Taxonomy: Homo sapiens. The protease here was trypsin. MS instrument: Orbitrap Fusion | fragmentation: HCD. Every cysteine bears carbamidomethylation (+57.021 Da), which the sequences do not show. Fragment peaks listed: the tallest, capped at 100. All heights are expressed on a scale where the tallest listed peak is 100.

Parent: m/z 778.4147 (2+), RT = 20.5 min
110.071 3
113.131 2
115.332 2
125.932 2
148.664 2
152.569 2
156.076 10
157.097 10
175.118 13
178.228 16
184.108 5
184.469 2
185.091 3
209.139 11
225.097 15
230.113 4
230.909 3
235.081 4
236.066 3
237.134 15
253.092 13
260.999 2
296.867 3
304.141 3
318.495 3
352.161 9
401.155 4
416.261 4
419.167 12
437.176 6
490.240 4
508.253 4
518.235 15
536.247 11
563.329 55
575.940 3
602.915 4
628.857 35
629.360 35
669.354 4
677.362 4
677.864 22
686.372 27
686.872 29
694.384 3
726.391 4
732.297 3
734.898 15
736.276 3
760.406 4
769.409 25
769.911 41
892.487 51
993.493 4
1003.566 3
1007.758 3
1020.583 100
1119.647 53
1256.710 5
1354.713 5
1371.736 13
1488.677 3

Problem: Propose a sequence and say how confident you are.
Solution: SPN[+0.9840]HVKITDFGLAR (firm)

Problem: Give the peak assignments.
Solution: y1 (175.118), y4 (416.261), y5 (563.329), y8 (892.487), y9 (1020.583), y10 (1119.647), y11 (1256.710), y11 2+ (628.857), y12 (1371.736), y12 2+ (686.372), y13 2+ (734.898), b2 (185.091), b4 (437.176), b5 (536.247), b9 (993.493), y12-NH3 (1354.713), y12-H2O 2+ (677.362), y12-NH3 2+ (677.864), y13-NH3 2+ (726.391), b4-H2O (419.167), b5-H2O (518.235), a2 (157.097), a5 (508.253), parent-H2O 2+ (769.409), HV-CO internal (209.139), N[+0.9840]H-CO internal (225.097), HV internal (237.134), N[+0.9840]H internal (253.092), N[+0.9840]HV internal (352.161), imm. H (110.071), y11 2+ iso1 (629.360), y12 2+ iso1 (686.872), parent-H2O 2+ iso1 (769.911)

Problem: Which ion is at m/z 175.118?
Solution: The m/z 175.118 peak is y1, meaning the last residue (R), charge 1+.